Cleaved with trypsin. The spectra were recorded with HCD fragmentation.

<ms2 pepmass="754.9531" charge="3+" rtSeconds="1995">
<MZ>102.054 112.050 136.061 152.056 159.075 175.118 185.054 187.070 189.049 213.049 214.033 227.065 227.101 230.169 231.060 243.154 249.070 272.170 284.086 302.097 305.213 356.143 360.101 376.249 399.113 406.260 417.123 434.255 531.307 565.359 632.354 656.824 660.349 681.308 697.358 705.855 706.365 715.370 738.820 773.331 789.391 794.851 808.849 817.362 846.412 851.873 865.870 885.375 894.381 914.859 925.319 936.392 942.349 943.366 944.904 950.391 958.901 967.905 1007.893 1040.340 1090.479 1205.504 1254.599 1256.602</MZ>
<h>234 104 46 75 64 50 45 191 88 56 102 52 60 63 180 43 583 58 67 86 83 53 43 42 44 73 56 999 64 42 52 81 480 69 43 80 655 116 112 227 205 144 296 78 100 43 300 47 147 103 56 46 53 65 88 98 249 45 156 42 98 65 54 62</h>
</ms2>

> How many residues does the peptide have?
It has 17 residues.

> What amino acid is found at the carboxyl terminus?
Aspartate, symbol D.

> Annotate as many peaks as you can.
y(2): 249.070
b(1): 434.255
b(2): 531.307
b(3): 660.349
b(4): 789.391
b(5): 846.412
b(7): 1090.479
b(8): 1205.504
b(9)²⁺: 681.308
b(10)²⁺: 738.820
b(13)²⁺: 914.859
b(14)²⁺: 943.366
b(15)²⁺: 1007.893
y(2)-H2O: 231.060
y(3)-H2O: 360.101
y(4)-H2O: 417.123
b(11)-H3PO4²⁺: 773.331
b(12)-H3PO4²⁺: 808.849
b(13)-H3PO4²⁺: 865.870
b(14)-H3PO4²⁺: 894.381
b(15)-H3PO4²⁺: 958.901
a(1): 406.260
a(3): 632.354
internal EG-CO: 159.075
internal EG: 187.070
internal PE: 227.101
internal GED-H2O: 284.086
internal GED: 302.097
internal PEE: 356.143
immonium E: 102.054
tag ion: 305.213

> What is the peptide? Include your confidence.
[TMTpro]-EPEEGEDDRDS[Phospho]ANGEDD
Confidence: 0.99
Next best: none in contention